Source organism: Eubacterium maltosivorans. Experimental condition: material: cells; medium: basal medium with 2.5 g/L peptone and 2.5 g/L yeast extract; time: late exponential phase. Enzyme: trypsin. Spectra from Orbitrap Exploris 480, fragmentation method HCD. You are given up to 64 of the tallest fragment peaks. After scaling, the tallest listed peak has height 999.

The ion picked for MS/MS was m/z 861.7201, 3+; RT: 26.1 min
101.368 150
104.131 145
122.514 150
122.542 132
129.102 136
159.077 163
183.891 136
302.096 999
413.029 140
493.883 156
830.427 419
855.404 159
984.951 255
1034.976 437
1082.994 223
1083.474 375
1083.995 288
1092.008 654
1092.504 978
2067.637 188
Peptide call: DADVNTEEDDAFRFGAPVGATEEK
Chance of being right: 60%
Measured neutral mass: 2582.138 Da
Peak identities: 830.427 y8 | 855.404 y16++ | 1034.976 y19++ | 1092.008 y20++ | 302.096 b3 | 129.102 y1-H2O | 1082.994 y20-H2O++ | 1083.474 y20-NH3++ | 159.077 a2 | 1092.504 y20++ isotope